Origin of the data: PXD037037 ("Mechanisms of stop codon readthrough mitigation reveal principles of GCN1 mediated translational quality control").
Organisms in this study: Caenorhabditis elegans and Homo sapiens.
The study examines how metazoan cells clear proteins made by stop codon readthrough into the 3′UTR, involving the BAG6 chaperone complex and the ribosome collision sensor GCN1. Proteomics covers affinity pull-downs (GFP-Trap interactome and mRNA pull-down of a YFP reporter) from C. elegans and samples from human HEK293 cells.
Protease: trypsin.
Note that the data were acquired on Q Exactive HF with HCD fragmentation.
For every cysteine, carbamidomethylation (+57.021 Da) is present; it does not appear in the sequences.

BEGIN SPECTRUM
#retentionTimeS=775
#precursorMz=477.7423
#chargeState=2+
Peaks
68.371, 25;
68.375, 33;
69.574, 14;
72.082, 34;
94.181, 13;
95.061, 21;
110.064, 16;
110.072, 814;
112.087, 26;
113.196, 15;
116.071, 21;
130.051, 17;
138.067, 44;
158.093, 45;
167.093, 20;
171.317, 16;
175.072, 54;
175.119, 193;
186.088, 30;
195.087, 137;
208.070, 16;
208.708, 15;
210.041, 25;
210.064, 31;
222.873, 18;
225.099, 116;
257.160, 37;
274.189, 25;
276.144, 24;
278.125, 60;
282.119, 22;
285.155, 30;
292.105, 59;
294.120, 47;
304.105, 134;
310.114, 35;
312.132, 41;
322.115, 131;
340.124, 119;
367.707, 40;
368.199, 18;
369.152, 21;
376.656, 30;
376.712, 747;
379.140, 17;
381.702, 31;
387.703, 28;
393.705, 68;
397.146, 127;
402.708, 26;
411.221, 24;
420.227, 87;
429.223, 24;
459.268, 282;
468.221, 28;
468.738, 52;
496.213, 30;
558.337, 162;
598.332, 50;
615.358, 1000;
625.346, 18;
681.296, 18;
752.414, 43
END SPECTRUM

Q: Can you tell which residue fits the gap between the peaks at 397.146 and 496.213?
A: The spacing of 99.067 matches valine (V), whose residue mass is 99.068.

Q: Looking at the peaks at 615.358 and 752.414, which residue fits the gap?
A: The gap is 137.056, which matches histidine (H), residue mass 137.059.

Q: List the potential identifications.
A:
- DSHGVGQVR (confidence 0.99)

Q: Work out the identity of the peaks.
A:
ion	m/z
imm V	72.082
imm H	110.072
imm R-NH3	112.087
y1-NH3	158.093
internal-HG-CO	167.093
a2	175.072
y1	175.119
internal-GQ	186.088
internal-HG	195.087
internal-SH	225.099
y2-NH3	257.160
y2	274.189
internal-SHG	282.119
internal-VGQ	285.155
a3	312.132
b3-H2O	322.115
b3	340.124
y7-NH3++	368.199
a4	369.152
y7++	376.712
b4-H2O	379.140
b4	397.146
y8-H2O++	411.221
y8++	420.227
y4	459.268
a5	468.221
parent-H2O++	468.738
b5	496.213
y5	558.337
y6-NH3	598.332
y6	615.358
b7	681.296
y7	752.414

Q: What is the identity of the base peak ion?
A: m/z 615.358, ion y6, the last 6 residues (GVGQVR), charge 1+.